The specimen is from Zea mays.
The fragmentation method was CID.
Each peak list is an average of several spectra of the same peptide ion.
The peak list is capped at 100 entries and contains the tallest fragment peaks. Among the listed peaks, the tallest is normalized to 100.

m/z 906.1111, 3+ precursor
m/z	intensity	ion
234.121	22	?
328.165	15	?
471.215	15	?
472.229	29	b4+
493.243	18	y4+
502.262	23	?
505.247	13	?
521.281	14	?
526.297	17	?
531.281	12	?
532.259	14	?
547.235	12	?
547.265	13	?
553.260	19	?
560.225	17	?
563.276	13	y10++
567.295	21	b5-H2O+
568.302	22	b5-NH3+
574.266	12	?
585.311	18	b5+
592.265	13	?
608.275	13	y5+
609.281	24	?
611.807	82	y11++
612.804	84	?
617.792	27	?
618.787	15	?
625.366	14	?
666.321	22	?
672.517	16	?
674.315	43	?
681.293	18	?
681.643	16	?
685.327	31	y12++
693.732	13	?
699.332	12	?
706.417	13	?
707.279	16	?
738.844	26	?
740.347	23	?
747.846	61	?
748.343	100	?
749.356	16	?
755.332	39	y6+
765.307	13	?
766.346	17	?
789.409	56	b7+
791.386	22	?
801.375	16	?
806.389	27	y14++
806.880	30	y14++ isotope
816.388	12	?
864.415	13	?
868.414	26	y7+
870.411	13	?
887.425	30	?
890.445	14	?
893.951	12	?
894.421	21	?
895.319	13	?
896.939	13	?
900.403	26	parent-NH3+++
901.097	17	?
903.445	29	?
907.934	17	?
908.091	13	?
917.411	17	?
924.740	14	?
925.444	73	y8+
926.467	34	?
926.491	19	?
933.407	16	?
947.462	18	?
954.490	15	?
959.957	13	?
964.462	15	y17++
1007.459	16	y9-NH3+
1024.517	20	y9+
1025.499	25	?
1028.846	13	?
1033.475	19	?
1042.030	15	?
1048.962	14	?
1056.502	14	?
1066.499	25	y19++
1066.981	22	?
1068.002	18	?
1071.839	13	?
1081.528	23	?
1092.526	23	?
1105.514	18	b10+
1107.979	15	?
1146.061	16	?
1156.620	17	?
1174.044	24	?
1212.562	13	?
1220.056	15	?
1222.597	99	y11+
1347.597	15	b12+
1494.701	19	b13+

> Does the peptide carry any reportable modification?
Yes, the following: carbamidomethylation on C8.

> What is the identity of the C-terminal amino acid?
The residue is arginine (R).

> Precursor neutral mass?
2715.311 Da, found by subtracting 1.00728 from the m/z and multiplying the difference by 3.

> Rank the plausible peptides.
{"QLETIGFC[+57.0215]GVQNFPTVGLFDGNFR": 0.98}